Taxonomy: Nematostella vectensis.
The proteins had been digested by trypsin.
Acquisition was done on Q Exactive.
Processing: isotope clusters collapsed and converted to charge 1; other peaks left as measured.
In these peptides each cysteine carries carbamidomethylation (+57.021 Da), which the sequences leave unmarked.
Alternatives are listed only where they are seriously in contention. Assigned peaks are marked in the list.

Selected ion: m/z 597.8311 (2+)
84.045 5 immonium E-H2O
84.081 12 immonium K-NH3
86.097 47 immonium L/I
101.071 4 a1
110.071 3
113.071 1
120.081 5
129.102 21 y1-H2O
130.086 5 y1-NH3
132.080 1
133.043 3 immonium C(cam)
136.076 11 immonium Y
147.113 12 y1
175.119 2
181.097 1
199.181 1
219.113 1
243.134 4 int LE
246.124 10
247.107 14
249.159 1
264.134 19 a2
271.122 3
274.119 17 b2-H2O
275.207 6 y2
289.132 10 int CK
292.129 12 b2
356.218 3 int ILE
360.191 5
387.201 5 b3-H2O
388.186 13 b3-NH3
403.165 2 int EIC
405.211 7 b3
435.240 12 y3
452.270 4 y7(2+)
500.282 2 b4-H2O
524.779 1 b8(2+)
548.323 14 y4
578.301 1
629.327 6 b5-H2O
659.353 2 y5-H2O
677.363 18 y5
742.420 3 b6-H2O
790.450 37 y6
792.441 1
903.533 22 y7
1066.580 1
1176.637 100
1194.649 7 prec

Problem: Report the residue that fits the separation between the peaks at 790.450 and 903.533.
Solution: The peaks are 113.083 apart, matching leucine or isoleucine (L/I) with residue mass 113.084.

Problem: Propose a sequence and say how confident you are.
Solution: QYILEICKK, probability 99%